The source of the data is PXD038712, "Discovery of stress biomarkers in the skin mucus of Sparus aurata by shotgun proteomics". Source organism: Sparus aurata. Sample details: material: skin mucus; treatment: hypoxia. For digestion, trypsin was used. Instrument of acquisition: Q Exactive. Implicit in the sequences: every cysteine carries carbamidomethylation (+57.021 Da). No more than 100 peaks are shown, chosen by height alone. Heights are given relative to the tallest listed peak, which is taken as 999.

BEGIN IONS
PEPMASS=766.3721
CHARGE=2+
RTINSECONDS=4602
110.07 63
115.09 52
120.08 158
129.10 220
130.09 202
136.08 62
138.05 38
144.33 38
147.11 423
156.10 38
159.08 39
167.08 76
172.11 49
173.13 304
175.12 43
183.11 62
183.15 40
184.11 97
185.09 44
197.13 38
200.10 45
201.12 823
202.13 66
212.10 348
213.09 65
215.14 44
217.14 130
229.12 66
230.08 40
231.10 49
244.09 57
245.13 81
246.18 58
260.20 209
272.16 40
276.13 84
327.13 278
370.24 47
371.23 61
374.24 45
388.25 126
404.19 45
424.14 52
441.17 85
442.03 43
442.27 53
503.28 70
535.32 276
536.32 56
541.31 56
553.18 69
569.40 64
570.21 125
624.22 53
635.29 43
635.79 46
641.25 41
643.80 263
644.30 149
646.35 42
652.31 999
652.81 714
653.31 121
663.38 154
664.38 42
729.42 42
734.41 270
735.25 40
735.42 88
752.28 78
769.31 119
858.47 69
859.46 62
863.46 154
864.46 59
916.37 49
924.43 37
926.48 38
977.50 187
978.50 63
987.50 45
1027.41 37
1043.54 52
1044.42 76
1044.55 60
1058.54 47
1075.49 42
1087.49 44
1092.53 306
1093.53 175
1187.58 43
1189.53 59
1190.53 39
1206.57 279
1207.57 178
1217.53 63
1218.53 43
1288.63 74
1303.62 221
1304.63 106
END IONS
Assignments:
147.11  y(1)+
260.20  y(2)+
388.25  y(3)+
535.32  y(4)+
663.38  y(5)+
734.41  y(6)+
863.46  y(7)+
977.50  y(8)+
1092.53  y(9)+
1206.57  y(10)+
1303.62  y(11)+
652.31  y(11)++
229.12  b(2)+
129.10  y(1)-H2O+
130.09  y(1)-NH3+
370.24  y(3)-H2O+
371.23  y(3)-NH3+
646.35  y(5)-NH3+
1075.49  y(9)-NH3+
1189.53  y(10)-NH3+
643.80  y(11)-NH3++
201.12  a(2)+
184.11  int PN-CO
200.10  int AQ
212.10  int PN
230.08  int ND
244.09  int NE
276.13  int QF
327.13  int PND
404.19  int QFQ
441.17  int PNDN
570.21  int PNDNE
641.25  int PNDNEA
120.08  imm. F
202.13  a(2)+ isotope
536.32  y(4)+ isotope
644.30  y(11)-NH3++ isotope
652.81  y(11)++ isotope
653.31  y(11)++ 2nd isotope
664.38  y(5)+ isotope
735.42  y(6)+ isotope
864.46  y(7)+ isotope
978.50  y(8)+ isotope
1093.53  y(9)+ isotope
1190.53  y(10)-NH3+ isotope
1207.57  y(10)+ isotope
1304.63  y(11)+ isotope
Possible sequences:
1. DIPNDNEAQFQIK (prob. 99%)
Mods: none | Formula: C66H102N18O24 | Monoisotopic mass: 1530.7314 Da | Error: -1.2 ppm | Explained intensity: 73% | Bond coverage: 11 of 12 | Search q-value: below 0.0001 | From protein: AP complex subunit beta (AP1B1, A0A671V489) | Location: 908-920